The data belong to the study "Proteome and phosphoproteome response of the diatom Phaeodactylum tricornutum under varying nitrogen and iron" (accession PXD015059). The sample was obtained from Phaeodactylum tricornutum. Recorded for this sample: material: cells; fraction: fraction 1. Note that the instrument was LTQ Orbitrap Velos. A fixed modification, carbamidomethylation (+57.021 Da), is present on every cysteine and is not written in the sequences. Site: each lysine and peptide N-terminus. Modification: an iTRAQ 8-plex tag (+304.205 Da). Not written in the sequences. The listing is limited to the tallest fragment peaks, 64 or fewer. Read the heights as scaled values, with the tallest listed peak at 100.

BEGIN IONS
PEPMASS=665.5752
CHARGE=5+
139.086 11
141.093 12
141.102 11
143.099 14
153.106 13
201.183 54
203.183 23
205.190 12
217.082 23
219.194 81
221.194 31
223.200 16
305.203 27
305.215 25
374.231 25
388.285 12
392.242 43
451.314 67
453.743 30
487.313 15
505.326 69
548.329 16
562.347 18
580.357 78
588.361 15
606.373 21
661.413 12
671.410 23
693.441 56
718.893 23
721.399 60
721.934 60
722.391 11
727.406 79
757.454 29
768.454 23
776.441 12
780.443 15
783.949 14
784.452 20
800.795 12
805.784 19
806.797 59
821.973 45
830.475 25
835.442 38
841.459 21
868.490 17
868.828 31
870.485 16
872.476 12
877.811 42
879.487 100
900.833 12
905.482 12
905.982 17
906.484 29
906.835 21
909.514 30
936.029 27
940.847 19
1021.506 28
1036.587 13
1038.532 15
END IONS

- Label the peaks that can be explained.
  451.314  y1
580.357  y2
693.441  y3
909.514  y5
671.410  y6(2+)
721.934  y7(2+)
757.454  y8(2+)
821.973  y9(2+)
879.487  y10(2+)
936.029  y11(2+)
768.454  y12(3+)
806.797  y13(3+)
830.475  y14(3+)
868.490  y15(3+)
906.835  y16(3+)
392.242  b1
505.326  b2
606.373  b3
721.399  b4
835.442  b5
906.484  b6
1021.506  b7
727.406  b8(2+)
783.949  b9(2+)
841.459  b10(2+)
905.982  b11(2+)
805.784  b14(3+)
877.811  b16(3+)
562.347  y2-H2O
870.485  y10-H2O(2+)
487.313  b2-H2O
588.361  b3-H2O
718.893  b8-NH3(2+)
217.082  internal TD
548.329  internal DK
661.413  internal DKL
776.441  internal DKLD
305.215  whole tag
722.391  b4+i
784.452  b9(2+)+i
868.828  y15(3+)+i

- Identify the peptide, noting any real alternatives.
  SLTDNADKLDEATKSEIEK - 0.99

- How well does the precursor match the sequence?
  Calc. m/z 665.5781, error -4.4 ppm.

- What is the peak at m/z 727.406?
  Ion b8(2+) is the peak at m/z 727.406: the first 8 residues (SLTDNADK), charge 2+.

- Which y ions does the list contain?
  y1, y2, y3, y5, y6, y7, y8, y9, y10, y11, y12, y13, y14, y15 and y16.

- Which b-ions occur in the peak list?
  b1, b2, b3, b4, b5, b6, b7, b8, b9, b10, b11, b14 and b16.